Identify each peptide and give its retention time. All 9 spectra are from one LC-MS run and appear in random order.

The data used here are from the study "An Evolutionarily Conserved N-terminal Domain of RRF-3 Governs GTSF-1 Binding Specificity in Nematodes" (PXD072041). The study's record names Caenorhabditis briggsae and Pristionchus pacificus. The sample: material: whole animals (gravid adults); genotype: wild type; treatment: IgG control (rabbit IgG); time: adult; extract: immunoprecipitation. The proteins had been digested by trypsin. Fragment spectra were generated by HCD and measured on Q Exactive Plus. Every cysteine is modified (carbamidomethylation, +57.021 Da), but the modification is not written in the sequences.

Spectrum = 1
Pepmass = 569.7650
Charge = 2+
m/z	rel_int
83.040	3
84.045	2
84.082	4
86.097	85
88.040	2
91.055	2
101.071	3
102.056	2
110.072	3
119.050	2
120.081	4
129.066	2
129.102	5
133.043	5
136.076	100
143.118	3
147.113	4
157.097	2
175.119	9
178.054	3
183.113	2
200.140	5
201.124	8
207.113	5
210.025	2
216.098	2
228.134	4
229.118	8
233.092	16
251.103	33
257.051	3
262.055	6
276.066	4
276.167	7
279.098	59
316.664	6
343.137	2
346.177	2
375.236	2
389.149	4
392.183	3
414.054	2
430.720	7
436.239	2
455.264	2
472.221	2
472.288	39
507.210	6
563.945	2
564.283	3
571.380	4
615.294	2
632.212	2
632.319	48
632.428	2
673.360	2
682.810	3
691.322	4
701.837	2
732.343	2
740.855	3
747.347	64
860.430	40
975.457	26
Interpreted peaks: 175.119 -> y1 +R, 276.167 -> y2 +T, 375.236 -> y3 +V, 472.288 -> y4 +P, 632.319 -> y5 +C, 316.664 -> y5(2+), 747.347 -> y6 +D, 860.430 -> y7 +I, 430.720 -> y7(2+), 975.457 -> y8 +D, 279.098 -> b2 +YD, 392.183 -> b3 +I, 507.210 -> b4 +D, 455.264 -> y4-NH3, 228.134 -> y4-NH3(2+), 615.294 -> y5-NH3, 251.103 -> a2, 183.113 -> int VT-H2O, 201.124 -> int VT, 229.118 -> int DI, 276.066 -> int DC, 389.149 -> int IDC, 86.097 -> immonium L/I, 88.040 -> immonium D, 133.043 -> immonium C(cam), 136.076 -> immonium Y
Putative peptide: YDIDCPVTR, probability 0.99
Elution time: 51.1 minutes

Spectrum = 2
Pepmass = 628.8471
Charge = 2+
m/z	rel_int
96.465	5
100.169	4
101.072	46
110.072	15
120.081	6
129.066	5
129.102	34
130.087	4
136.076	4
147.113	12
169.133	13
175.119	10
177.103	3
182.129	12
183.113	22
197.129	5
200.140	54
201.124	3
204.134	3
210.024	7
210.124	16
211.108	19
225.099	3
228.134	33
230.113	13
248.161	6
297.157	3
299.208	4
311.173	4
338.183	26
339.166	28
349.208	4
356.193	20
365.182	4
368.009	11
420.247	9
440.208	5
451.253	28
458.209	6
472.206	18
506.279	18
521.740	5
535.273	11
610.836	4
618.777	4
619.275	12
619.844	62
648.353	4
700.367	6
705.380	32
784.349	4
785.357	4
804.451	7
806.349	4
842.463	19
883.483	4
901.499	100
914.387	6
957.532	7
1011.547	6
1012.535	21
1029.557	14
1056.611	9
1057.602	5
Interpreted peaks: 147.113 -> y1 +K, 248.161 -> y2 +T, 349.208 -> y3 +T, 420.247 -> y4 +A, 535.273 -> y5 +D, 648.353 -> y6 +L, 705.380 -> y7 +G, 804.451 -> y8 +V, 901.499 -> y9 +P, 451.253 -> y9(2+), 1029.557 -> y10 +Q, 228.134 -> b2 +QV, 356.193 -> b3 +Q, 129.102 -> y1-H2O, 130.087 -> y1-NH3, 883.483 -> y9-H2O, 1011.547 -> y10-H2O, 1012.535 -> y10-NH3, 506.279 -> y10-H2O(2+), 210.124 -> b2-H2O, 211.108 -> b2-NH3, 338.183 -> b3-H2O, 339.166 -> b3-NH3, 101.072 -> a1, 200.140 -> a2, 619.844 -> prec-H2O(2+), 169.133 -> int PV-CO, 197.129 -> int PV
Putative peptide: QVQPVGLDATTK, probability 0.99
Elution time: 47.6 minutes

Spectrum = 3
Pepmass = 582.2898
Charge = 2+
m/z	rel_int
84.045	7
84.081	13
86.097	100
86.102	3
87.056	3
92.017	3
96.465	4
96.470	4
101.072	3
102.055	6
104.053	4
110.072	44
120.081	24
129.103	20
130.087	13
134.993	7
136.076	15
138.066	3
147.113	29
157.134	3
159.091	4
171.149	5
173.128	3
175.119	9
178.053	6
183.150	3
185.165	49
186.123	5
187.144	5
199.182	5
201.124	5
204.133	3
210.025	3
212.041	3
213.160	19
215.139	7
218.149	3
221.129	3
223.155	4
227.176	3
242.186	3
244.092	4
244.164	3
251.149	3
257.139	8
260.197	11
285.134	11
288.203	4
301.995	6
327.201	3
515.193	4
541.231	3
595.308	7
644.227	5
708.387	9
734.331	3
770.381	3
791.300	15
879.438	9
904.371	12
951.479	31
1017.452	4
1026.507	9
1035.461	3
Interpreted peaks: 147.113 -> y1 +K, 260.197 -> y2 +L, 879.438 -> y7, 1026.507 -> y8 +F, 285.134 -> b2 +HF, 515.193 -> b4 +DD, 644.227 -> b5 +E, 791.300 -> b6 +F, 904.371 -> b7 +I, 1017.452 -> b8 +L, 129.103 -> y1-H2O, 130.087 -> y1-NH3, 242.186 -> y2-H2O, 257.139 -> a2, 199.182 -> int IL-CO, 227.176 -> int IL, 84.045 -> immonium E-H2O, 84.081 -> immonium K-NH3, 86.097 -> immonium L/I, 102.055 -> immonium E, 110.072 -> immonium H, 120.081 -> immonium F
Putative peptide: HFDDEFILK, probability 0.99
Elution time: 73.1 minutes

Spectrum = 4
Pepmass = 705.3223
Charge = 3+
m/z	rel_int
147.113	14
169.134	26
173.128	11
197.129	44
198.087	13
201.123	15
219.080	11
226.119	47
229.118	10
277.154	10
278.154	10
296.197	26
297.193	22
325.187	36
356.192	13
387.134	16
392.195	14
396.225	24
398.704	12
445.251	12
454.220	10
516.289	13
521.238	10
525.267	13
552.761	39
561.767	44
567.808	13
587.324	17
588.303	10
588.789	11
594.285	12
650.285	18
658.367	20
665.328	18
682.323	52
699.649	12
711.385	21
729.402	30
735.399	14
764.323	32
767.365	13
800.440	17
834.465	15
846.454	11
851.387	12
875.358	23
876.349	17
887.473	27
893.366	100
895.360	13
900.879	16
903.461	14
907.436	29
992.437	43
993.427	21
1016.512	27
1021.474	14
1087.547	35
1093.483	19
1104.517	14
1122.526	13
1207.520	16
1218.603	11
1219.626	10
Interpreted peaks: 147.113 -> y1 +K, 278.154 -> y2 +M, 392.195 -> y3 +N, 521.238 -> y4 +E, 650.285 -> y5 +E, 764.323 -> y6 +N, 893.366 -> y7 +E, 992.437 -> y8 +V, 1093.483 -> y9 +T, 1207.520 -> y10 +N, 197.129 -> b2 +VP, 296.197 -> b3 +V, 682.323 -> b6 +PEC, 907.436 -> b8 +PQ, 1021.474 -> b9 +N, 1122.526 -> b10 +T, 875.358 -> y7-H2O, 876.349 -> y7-NH3, 900.879 -> y15-H2O(2+), 1104.517 -> b10-H2O, 169.134 -> a2, 699.649 -> prec-NH3(3+), 173.128 -> int TV-CO, 201.123 -> int TV, 226.119 -> int PQ, 229.118 -> int VE, 387.134 -> int PEC
Putative peptide: VPVPECPQNTVENEENMK, probability 0.98
Elution time: 60.5 minutes

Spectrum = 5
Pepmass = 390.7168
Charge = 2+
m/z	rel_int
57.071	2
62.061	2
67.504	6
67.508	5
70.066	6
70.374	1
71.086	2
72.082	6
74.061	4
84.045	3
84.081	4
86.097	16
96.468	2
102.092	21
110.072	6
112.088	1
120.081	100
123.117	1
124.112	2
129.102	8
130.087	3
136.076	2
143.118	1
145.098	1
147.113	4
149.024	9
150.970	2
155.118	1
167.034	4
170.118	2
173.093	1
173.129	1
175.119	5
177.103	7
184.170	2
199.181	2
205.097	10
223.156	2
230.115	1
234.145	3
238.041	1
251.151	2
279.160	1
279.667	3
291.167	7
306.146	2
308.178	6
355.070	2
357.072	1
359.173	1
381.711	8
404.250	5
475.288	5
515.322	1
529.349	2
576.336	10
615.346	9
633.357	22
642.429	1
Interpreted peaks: 147.113 -> y1 +K, 234.145 -> y2 +S, 291.167 -> y3 +G, 404.250 -> y4 +L, 475.288 -> y5 +A, 576.336 -> y6 +T, 633.357 -> y7 +G, 205.097 -> b2 +FG, 306.146 -> b3 +T, 129.102 -> y1-H2O, 130.087 -> y1-NH3, 279.667 -> y6-H2O(2+), 615.346 -> y7-H2O, 308.178 -> y7-H2O(2+), 359.173 -> b4-H2O, 177.103 -> a2, 381.711 -> prec-H2O(2+), 145.098 -> int TA-CO, 173.093 -> int TA, 230.115 -> int GTA, 74.061 -> immonium T, 84.081 -> immonium K-NH3, 86.097 -> immonium L/I, 120.081 -> immonium F
Putative peptide: FGTALGSK, probability 0.99
Elution time: 35.2 minutes

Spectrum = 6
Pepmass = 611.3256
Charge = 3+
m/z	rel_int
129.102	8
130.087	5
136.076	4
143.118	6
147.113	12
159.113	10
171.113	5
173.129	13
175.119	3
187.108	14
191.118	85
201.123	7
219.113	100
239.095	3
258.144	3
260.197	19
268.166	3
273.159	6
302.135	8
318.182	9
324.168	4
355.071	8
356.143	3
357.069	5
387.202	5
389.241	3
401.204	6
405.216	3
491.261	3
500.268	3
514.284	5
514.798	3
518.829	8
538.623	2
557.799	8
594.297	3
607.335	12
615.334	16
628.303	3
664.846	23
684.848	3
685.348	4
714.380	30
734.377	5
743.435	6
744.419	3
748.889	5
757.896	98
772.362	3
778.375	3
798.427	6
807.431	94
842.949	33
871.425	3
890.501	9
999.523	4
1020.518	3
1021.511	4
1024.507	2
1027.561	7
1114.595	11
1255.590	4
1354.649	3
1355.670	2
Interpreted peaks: 147.113 -> y1 +K, 260.197 -> y2 +I, 389.241 -> y3 +E, 615.334 -> y5 +PE, 743.435 -> y6 +K, 890.501 -> y7 +F, 1027.561 -> y8 +H, 514.284 -> y8(2+), 1114.595 -> y9 +S, 557.799 -> y9(2+), 607.335 -> y10(2+) +V, 664.846 -> y11(2+) +D, 714.380 -> y12(2+) +V, 757.896 -> y13(2+) +S, 807.431 -> y14(2+) +V, 538.623 -> y14(3+), 842.949 -> y15(2+) +A, 219.113 -> b2 +FA, 318.182 -> b3 +V, 405.216 -> b4 +S, 129.102 -> y1-H2O, 130.087 -> y1-NH3, 500.268 -> y4-H2O, 748.889 -> y13-H2O(2+), 798.427 -> y14-H2O(2+), 387.202 -> b4-H2O, 778.375 -> b14-NH3(2+), 191.118 -> a2, 143.118 -> int AV-CO, 159.113 -> int VS-CO, 171.113 -> int AV, 187.108 -> int VS, 258.144 -> int AVS, 302.135 -> int SVD, 324.168 -> int VSH, 356.143 -> int PEE, 401.204 -> int VSVD
Putative peptide: FAVSVDVSHFKPEEIK, probability 0.99
Elution time: 78.2 minutes

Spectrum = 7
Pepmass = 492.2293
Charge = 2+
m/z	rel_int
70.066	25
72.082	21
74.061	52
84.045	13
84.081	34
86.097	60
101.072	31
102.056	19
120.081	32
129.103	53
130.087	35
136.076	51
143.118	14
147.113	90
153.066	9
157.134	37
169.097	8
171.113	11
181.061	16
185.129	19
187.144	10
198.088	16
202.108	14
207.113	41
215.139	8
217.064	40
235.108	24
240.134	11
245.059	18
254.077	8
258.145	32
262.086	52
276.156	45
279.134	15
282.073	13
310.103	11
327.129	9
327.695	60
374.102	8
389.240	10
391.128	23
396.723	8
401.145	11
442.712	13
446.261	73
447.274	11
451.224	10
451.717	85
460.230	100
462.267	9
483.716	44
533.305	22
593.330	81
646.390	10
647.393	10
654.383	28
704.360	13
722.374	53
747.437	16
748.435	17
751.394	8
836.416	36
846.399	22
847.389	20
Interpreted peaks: 147.113 -> y1 +K, 276.156 -> y2 +E, 389.240 -> y3 +L, 446.261 -> y4 +G, 593.330 -> y5 +F, 722.374 -> y6 +E, 836.416 -> y7 +N, 262.086 -> b2 +M(+15.99)N, 391.128 -> b3 +E, 129.103 -> y1-H2O, 130.087 -> y1-NH3, 258.145 -> y2-H2O, 704.360 -> y6-H2O, 198.088 -> b2-CH4SO, 245.059 -> b2-NH3, 327.129 -> b3-CH4SO, 374.102 -> b3-NH3, 460.230 -> prec-CH4SO(2+), 483.716 -> prec-NH3(2+), 84.045 -> immonium E-H2O, 84.081 -> immonium K-NH3, 86.097 -> immonium L/I, 102.056 -> immonium E, 120.081 -> immonium F
Putative peptide: M(+15.99)NEFGLEK, probability 0.99
Elution time: 45.7 minutes

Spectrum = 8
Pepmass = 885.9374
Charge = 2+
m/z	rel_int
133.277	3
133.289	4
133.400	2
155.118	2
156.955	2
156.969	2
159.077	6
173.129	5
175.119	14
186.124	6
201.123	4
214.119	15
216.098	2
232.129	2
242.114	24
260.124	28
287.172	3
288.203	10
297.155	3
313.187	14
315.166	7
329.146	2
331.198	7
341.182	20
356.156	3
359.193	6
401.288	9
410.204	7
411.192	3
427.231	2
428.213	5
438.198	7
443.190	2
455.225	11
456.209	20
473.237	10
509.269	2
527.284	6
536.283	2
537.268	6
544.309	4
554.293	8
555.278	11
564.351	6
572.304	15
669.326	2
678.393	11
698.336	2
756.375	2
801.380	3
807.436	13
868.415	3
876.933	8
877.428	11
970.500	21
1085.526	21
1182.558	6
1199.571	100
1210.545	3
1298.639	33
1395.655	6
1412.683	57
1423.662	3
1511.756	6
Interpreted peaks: 175.119 -> y1 +R, 288.203 -> y2 +L, 401.288 -> y3 +L, 564.351 -> y4 +Y, 678.393 -> y5 +N, 807.436 -> y6 +E, 970.500 -> y7 +Y, 1085.526 -> y8 +D, 1199.571 -> y9 +N, 1298.639 -> y10 +V, 1412.683 -> y11 +N, 1511.756 -> y12 +V, 756.375 -> y12(2+), 159.077 -> b2 +TG, 260.124 -> b3 +T, 359.193 -> b4 +V, 473.237 -> b5 +N, 572.304 -> b6 +V, 801.380 -> b8 +ND, 1395.655 -> y11-NH3, 698.336 -> y11-NH3(2+), 242.114 -> b3-H2O, 341.182 -> b4-H2O, 455.225 -> b5-H2O, 456.209 -> b5-NH3, 554.293 -> b6-H2O, 555.278 -> b6-NH3, 669.326 -> b7-NH3, 232.129 -> a3, 331.198 -> a4, 544.309 -> a6, 876.933 -> prec-H2O(2+), 877.428 -> prec-NH3(2+), 173.129 -> int TV-CO, 186.124 -> int VN-CO, 201.123 -> int TV, 214.119 -> int VN, 297.155 -> int TVN-H2O, 313.187 -> int VNV, 315.166 -> int TVN, 329.146 -> int VND, 427.231 -> int VNVN, 443.190 -> int NVND
Putative peptide: TGTVNVNDYENYLLR, probability 0.99
Elution time: 82.5 minutes

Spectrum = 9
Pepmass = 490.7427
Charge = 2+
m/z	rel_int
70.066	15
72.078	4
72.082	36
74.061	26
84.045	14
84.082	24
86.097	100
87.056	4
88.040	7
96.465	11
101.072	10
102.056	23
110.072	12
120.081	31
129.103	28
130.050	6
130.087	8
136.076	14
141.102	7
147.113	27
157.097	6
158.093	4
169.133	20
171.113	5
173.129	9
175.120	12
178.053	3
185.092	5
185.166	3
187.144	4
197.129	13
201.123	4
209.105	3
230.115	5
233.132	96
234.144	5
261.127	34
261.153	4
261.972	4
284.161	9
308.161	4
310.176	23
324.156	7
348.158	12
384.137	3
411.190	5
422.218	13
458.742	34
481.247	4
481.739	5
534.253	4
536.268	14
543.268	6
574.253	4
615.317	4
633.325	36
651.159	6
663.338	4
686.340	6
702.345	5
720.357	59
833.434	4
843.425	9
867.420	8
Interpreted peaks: 147.113 -> y1 +K, 310.176 -> y2 +Y, 536.268 -> y4 +PE, 633.325 -> y5 +P, 720.357 -> y6 +S, 833.434 -> y7 +I, 261.127 -> b2 +M(+15.99)I, 348.158 -> b3 +S, 129.103 -> y1-H2O, 130.087 -> y1-NH3, 615.317 -> y5-H2O, 308.161 -> y5-H2O(2+), 702.345 -> y6-H2O, 197.129 -> b2-CH4SO, 284.161 -> b3-CH4SO, 233.132 -> a2, 458.742 -> prec-CH4SO(2+), 481.739 -> prec-H2O(2+), 157.097 -> int SP-CO, 173.129 -> int IS-CO, 185.092 -> int SP, 201.123 -> int IS, 324.156 -> int PPE, 411.190 -> int SPPE, 70.066 -> immonium P, 84.045 -> immonium E-H2O, 84.082 -> immonium K-NH3, 86.097 -> immonium L/I, 102.056 -> immonium E, 136.076 -> immonium Y
Putative peptide: M(+15.99)ISPPEYK, probability 0.99
Elution time: 43.1 minutes